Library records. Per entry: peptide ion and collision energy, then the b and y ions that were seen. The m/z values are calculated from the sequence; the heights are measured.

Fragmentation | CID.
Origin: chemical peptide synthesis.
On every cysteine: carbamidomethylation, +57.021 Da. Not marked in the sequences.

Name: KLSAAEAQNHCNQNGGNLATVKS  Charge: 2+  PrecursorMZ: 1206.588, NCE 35
> 1090.0190:999 [b21^2]
> 1154.0665:841 [b22^2]
> 1085.9983:520 [y21^2]
> 1142.5404:365 [y22^2]
> 1362.6431:304 [y13]
> 1050.5327:276 [b10]
> 989.9611:267 [b19^2]
> 1613.7449:260 [y15]
> 1499.7019:219 [y14]
> 799.4308:208 [b8]
> 1006.9638:199 [y19^2]
> 1042.4823:197 [y20^2]
> 846.4680:189 [y9]
> 913.4738:167 [b9]
> 1978.9148:157 [b19]
> 1812.8406:151 [y17]
> 600.3351:147 [b6]
> 1040.4849:109 [b20^2]
> 671.3723:94 [b7]
> 960.5109:94 [y10]
> 954.4425:94 [b18^2]
> 1566.7078:68 [b14]
> 1324.6062:62 [b12]
> 1794.7936:56 [b17]
> 1452.6648:54 [b13]
> 1941.8832:53 [y18]
> 434.2609:47 [y4]
> 471.2926:45 [b5]
> 789.4465:45 [y8]
> 1907.8777:39 [b18]
> 1741.8035:38 [y16]
> 1088.5695:36 [y11]
> 662.8068:34 [b12^2]
> 726.8361:32 [b13^2]
> 812.3682:31 [b15^2]
> 505.2980:30 [y5]
> 732.4250:25 [y7]
> 618.3821:23 [y6]
> 1680.7507:20 [b16]
> 1210.5634:18 [b11]

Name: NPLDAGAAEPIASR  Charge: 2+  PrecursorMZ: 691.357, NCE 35
> 871.4632:999 [y9]
> 743.4046:998 [y7]
> 543.3250:995 [y5]
> 672.3675:802 [y6]
> 1057.5272:585 [y11]
> 839.3893:561 [b9]
> 942.5003:540 [y10]
> 639.3097:540 [b7]
> 511.2511:400 [b5]
> 634.3357:388 [y13^2]
> 814.4418:367 [y8]
> 710.3468:327 [b8]
> 440.2140:307 [b4]
> 568.2725:181 [b6]
> 325.1870:140 [b3]
> 333.1881:105 [y3]
> 1120.5634:86 [b12]
> 1170.6113:78 [y12]
> 585.8093:75 [y12^2]
> 262.1510:68 [y2]
> 1049.5262:62 [b11]
> 212.1030:43 [b2]
> 1207.5953:38 [b13]
> 446.2722:22 [y4]
> 471.7538:19 [y10^2]
> 529.2673:12 [y11^2]
> 936.4421:10 [b10]
> 436.2352:7 [y9^2]

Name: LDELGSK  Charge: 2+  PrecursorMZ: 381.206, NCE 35
> 533.2930:999 [y5]
> 648.3199:580 [y6]
> 229.1183:439 [b2]
> 291.1663:198 [y3]
> 404.2504:170 [y4]
> 358.1609:126 [b3]
> 471.2449:65 [b4]
> 234.1448:25 [y2]
> 147.1128:13 [y1]
> 528.2664:8 [b5]
> 615.2985:7 [b6]
> 324.6636:3 [y6^2]

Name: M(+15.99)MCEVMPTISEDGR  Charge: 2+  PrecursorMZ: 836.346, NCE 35
> 874.4265:999 [y8]
> 1005.4670:651 [y9]
> 798.2653:437 [b6]
> 667.2248:314 [b5]
> 563.2420:302 [y5]
> 1109.4498:250 [b9]
> 1233.5780:180 [y11]
> 777.3737:168 [y7]
> 1104.5354:139 [y10]
> 697.3079:130 [y12^2]
> 1393.6086:115 [y12]
> 439.1138:89 [b3]
> 568.1564:88 [b4]
> 347.1674:69 [y3]
> 676.3260:68 [y6]
> 1196.4818:52 [b10]
> 617.2926:47 [y11^2]
> 996.3657:38 [b8]
> 476.2100:36 [y4]
> 279.0832:36 [b2]
> 389.1905:29 [y7^2]
> 552.7713:27 [y10^2]
> 1524.6492:17 [y13]
> 1325.5244:6 [b11]

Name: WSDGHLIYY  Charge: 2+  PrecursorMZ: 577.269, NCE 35
> 809.3940:999 [b7]
> 345.1445:906 [y2]
> 972.4574:641 [b8]
> 486.7323:332 [b8^2]
> 182.0812:206 [y1]
> 880.4199:121 [y7]
> 696.3100:78 [b6]
> 967.4520:61 [y8]
> 405.2007:44 [b7^2]
> 274.1186:40 [b2]
> 458.2286:32 [y3]
> 765.3930:30 [y6]
> 583.2260:20 [b5]
> 389.1456:7 [b3]
> 446.1670:7 [b4]
> 708.3715:5 [y5]
> 440.7136:5 [y7^2]
> 348.6586:4 [b6^2]
> 484.2296:3 [y8^2]

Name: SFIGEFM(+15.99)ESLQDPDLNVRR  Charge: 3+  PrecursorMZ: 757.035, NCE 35
> 1017.9993:999 [y17^2]
> 868.4252:539 [y14^2]
> 932.9465:284 [y15^2]
> 869.4952:280 [y7]
> 435.2512:258 [y7^2]
> 794.8911:170 [y13^2]
> 235.1077:112 [b2]
> 721.3734:95 [y12^2]
> 348.1918:91 [b3]
> 657.4155:80 [y5]
> 492.7647:52 [y8^2]
> 329.2114:50 [y5^2]
> 613.3360:45 [y10^2]
> 656.8521:43 [y11^2]
> 534.2559:41 [b5]
> 681.3243:38 [b6]
> 556.7940:35 [y9^2]
> 405.2133:27 [b4]
> 1400.6039:26 [b12]
> 828.3597:17 [b7]
> 1044.4343:15 [b9]
> 1285.5769:13 [b11]
> 984.5221:10 [y8]
> 1157.5183:10 [b10]
> 386.7249:9 [y6^2]
> 272.6693:7 [y4^2]
> 331.2201:6 [y2]
> 1047.9937:6 [b18^2]
> 544.3314:6 [y4]
> 430.2885:5 [y3]
> 772.4424:3 [y6]
> 1612.6836:2 [b14]
> 1112.5807:2 [y9]
> 1312.6968:1 [y11]
> 1225.6648:1 [y10]
> 1839.8105:1 [b16]

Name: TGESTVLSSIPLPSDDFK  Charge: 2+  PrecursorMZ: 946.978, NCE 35
> 918.4567:999 [y8]
> 708.3199:412 [y6]
> 1205.6049:171 [y11]
> 709.3823:154 [y13^2]
> 1318.6890:141 [y12]
> 1031.5408:120 [y9]
> 1118.5729:115 [y10]
> 1185.6361:86 [b12]
> 975.4993:67 [b10]
> 688.3512:44 [b7]
> 862.4153:43 [b9]
> 575.2672:31 [b6]
> 775.3832:27 [b8]
> 1417.7573:19 [y13]
> 821.4039:19 [y7]
> 1599.7748:15 [b16]
> 524.2351:12 [y4]
> 611.2672:10 [y5]
> 1072.5521:8 [b11]
> 294.1812:8 [y2]
> 1746.8433:8 [b17]
> 409.2082:7 [y3]
> 375.1510:7 [b4]
> 1484.7479:6 [b15]
> 1282.6890:6 [b13]
> 1518.8051:5 [y14]
> 288.1190:5 [b3]
> 476.1987:5 [b5]
> 896.4542:4 [y17^2]
> 1369.7209:3 [b14]
> 803.4222:2 [y15^2]
> 1605.8370:2 [y15]
> 516.2740:1 [y9^2]
> 603.3060:1 [y11^2]

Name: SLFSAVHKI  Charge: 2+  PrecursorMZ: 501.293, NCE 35
> 401.2345:999 [y7^2]
> 801.4617:746 [y7]
> 654.3933:522 [y6]
> 201.1234:266 [b2]
> 260.1969:199 [y2]
> 397.2558:183 [y3]
> 567.3613:176 [y5]
> 742.3882:165 [b7]
> 348.1918:92 [b3]
> 457.7766:83 [y8^2]
> 870.4832:66 [b8]
> 435.2238:50 [b4]
> 605.3293:37 [b6]
> 506.2609:15 [b5]
> 327.7003:15 [y6^2]
> 284.1843:10 [y5^2]
> 371.6978:5 [b7^2]
> 496.3242:1 [y4]
> 914.5458:1 [y8]

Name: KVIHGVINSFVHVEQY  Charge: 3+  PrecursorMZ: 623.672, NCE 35
> 844.4676:999 [b15^2]
> 780.4383:358 [b14^2]
> 715.9170:92 [b13^2]
> 548.3191:90 [b10^2]
> 374.2474:52 [b7^2]
> 666.3828:46 [b12^2]
> 431.2689:44 [b8^2]
> 774.3781:41 [y6]
> 474.7849:41 [b9^2]
> 634.4035:35 [b6]
> 597.8533:33 [b11^2]
> 478.3136:29 [b4]
> 870.9570:29 [y15^2]
> 182.0812:29 [y1]
> 310.1397:28 [y2]
> 747.4875:26 [b7]
> 921.4465:25 [y7]
> 696.3513:20 [y12^2]
> 1008.4785:20 [y8]
> 764.8808:19 [y13^2]
> 317.7054:17 [b6^2]
> 675.3097:17 [y5]
> 861.5305:17 [b8]
> 1122.5215:14 [y9]
> 535.3351:12 [b5]
> 538.2507:12 [y4]
> 821.4229:9 [y14^2]
> 504.7429:9 [y8^2]
> 439.1823:7 [y3]
> 461.2269:7 [y7^2]
> 341.2547:6 [b3]
> 948.5625:5 [b9]
> 239.6604:5 [b4^2]
> 228.1707:3 [b2]
> 1235.6055:3 [y10]
> 268.1712:2 [b5^2]
> 338.1585:2 [y5^2]
> 1194.6993:2 [b11]
> 1391.6954:1 [y12]
> 1095.6310:1 [b10]
> 1334.6740:1 [y11]

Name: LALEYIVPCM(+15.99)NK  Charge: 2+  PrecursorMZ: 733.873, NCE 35
> 665.2745:999 [y5]
> 802.4709:534 [b7]
> 764.3430:317 [y6]
> 703.4025:215 [b6]
> 877.4270:151 [y7]
> 1040.4904:108 [y8]
> 590.3184:102 [b5]
> 1169.5330:31 [y9]
> 641.8121:29 [y10^2]
> 427.2551:28 [b4]
> 568.2218:18 [y4]
> 899.5237:11 [b8]
> 585.2701:9 [y9^2]
> 298.2125:8 [b3]
> 408.1911:7 [y3]
> 1206.5897:6 [b10]
> 1320.6327:6 [b11]
> 1059.5543:5 [b9]
> 520.7488:5 [y8^2]
> 1282.6171:4 [y10]
> 261.1557:3 [y2]
> 677.3307:3 [y11^2]
> 439.2172:1 [y7^2]
> 1353.6542:1 [y11]

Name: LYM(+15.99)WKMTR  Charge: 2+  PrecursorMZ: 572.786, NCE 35
> 434.7120:999 [y6^2]
> 435.2061:999 [b6^2]
> 721.3814:700 [y5]
> 516.2437:666 [y7^2]
> 868.4168:540 [y6]
> 407.2071:539 [y3]
> 535.3021:327 [y4]
> 869.4048:207 [b6]
> 424.1901:199 [b3]
> 277.1547:130 [b2]
> 175.1190:126 [y1]
> 276.1666:118 [y2]
> 970.4525:113 [b7]
> 738.3643:63 [b5]
> 610.2694:58 [b4]
> 268.1547:37 [y4^2]
> 361.1943:36 [y5^2]
> 485.7299:29 [b7^2]
> 1031.4801:24 [y7]

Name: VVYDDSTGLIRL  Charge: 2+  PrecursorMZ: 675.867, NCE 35
> 610.3195:999 [b11^2]
> 1152.5895:888 [y10]
> 576.7984:837 [y10^2]
> 288.2030:455 [y2]
> 571.3926:324 [y5]
> 401.2871:294 [y3]
> 989.5262:284 [y9]
> 1063.5306:281 [b10]
> 874.4993:211 [y8]
> 759.4723:192 [y7]
> 950.4465:162 [b9]
> 592.2613:150 [b5]
> 514.3712:101 [y4]
> 199.1441:90 [b2]
> 626.3326:77 [y11^2]
> 477.2344:67 [b4]
> 780.3410:58 [b7]
> 362.2074:52 [b3]
> 837.3625:42 [b8]
> 1251.6580:11 [y11]
> 1219.6317:6 [b11]
> 495.2667:4 [y9^2]
> 679.2933:3 [b6]
> 437.7533:3 [y8^2]
> 672.4403:2 [y6]
> 380.2398:2 [y7^2]
> 336.7238:1 [y6^2]

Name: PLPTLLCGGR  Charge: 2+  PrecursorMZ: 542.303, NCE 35
> 437.2342:999 [y8^2]
> 873.4611:794 [y8]
> 211.1441:145 [b2]
> 562.2766:81 [y5]
> 449.1925:53 [y4]
> 522.3286:43 [b5]
> 493.7762:38 [y9^2]
> 635.4127:37 [b6]
> 675.3607:26 [y6]
> 776.4083:21 [y7]
> 289.1619:16 [y3]
> 795.4433:11 [b7]
> 409.2445:9 [b4]
> 308.1969:5 [b3]
> 909.4863:4 [b9]
> 986.5452:4 [y9]
> 852.4648:3 [b8]
> 232.1404:3 [y2]
> 175.1190:2 [y1]
> 338.1840:1 [y6^2]
> 388.7078:1 [y7^2]

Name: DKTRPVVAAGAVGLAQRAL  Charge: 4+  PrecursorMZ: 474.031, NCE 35
> 611.8488:999 [b13^2]
> 445.9296:723 [b14^3]
> 668.3908:712 [b14^2]
> 558.3358:601 [y5]
> 487.2987:555 [y4]
> 583.3380:271 [b12^2]
> 364.7243:208 [y7^2]
> 359.2401:128 [y3]
> 279.6715:125 [y5^2]
> 389.2278:113 [b12^3]
> 728.4413:89 [y7]
> 336.2136:89 [y6^2]
> 512.2949:68 [b16^3]
> 671.4199:60 [y6]
> 414.2585:55 [y8^2]
> 703.9094:43 [b15^2]
> 593.3635:42 [y18^3]
> 598.3307:41 [b5]
> 550.6652:36 [y17^3]
> 356.2050:36 [b11^3]
> 203.1390:28 [y2]
> 498.2853:26 [b10^2]
> 244.1292:24 [b2]
> 244.1530:24 [y4^2]
> 434.2560:23 [b8^2]
> 398.7374:16 [b7^2]
> 200.1151:16 [b5^3]
> 845.9892:13 [b17^2]
> 345.1768:10 [b3]
> 501.2780:9 [b4]
> 251.1426:7 [b4^2]
> 313.5188:7 [b9^3]
> 173.0921:7 [b3^2]
> 648.3933:6 [y14^2]
> 767.9387:6 [b16^2]
> 349.2032:5 [b6^2]
> 332.5259:5 [b10^3]
> 478.2878:4 [y10^2]
> 233.1379:4 [b6^3]
> 796.4676:4 [b7]
> 697.3992:3 [b6]
> 266.1607:3 [b7^3]
> 180.1237:3 [y3^2]
> 825.4941:1 [y17^2]
> 867.5047:1 [b8]
> 889.5416:1 [y18^2]
> 1066.6003:1 [b11]
> 827.5098:1 [y8]
> 995.5632:1 [b10]
> 938.5418:1 [b9]
> 289.8398:1 [b8^3]
> 881.5078:1 [b18^2]
> 898.5469:1 [y9]
> 1026.6055:1 [y11]
> 1097.6426:1 [y12]